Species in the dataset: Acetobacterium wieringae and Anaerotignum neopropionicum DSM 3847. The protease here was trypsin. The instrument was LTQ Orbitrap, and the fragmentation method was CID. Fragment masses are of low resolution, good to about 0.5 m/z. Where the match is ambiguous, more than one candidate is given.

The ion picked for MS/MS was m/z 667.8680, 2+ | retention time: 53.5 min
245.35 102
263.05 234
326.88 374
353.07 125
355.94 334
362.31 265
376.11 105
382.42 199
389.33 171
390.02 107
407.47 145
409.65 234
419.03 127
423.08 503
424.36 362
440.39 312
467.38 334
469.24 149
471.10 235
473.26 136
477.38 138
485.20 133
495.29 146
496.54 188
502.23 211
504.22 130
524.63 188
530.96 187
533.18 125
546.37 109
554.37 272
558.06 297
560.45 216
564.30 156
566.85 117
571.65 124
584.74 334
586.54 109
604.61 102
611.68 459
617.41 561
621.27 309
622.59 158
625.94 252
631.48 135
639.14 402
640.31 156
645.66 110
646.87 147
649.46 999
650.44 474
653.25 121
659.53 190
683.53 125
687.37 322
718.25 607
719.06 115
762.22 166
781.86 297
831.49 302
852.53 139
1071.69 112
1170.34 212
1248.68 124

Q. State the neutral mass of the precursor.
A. With 1.00728 as the proton mass, (m/z − 1.00728) × 2 = 1333.721 Da.

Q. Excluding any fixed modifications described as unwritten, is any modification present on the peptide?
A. No modification to report.

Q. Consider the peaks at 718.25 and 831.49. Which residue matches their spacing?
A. The peaks are 113.24 apart, matching leucine or isoleucine (L/I) with residue mass 113.08.

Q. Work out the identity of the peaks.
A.
y4: 502.23
y5 +D: 617.41
y6 +T: 718.25
y7 +I: 831.49
b2 +DF: 263.05
b3 +L: 376.11
b4 +Q: 504.22
y4-NH3: 485.20
y6+i: 719.06

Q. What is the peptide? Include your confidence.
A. DFLQITDELLK
Reliability: firm
Could also be: nothing close

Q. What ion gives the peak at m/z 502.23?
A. m/z 502.23 corresponds to y4, i.e. the last 4 residues (ELLK), charge 1+.

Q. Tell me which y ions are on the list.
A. y4, y5, y6 and y7.

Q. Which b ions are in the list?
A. b2, b3 and b4.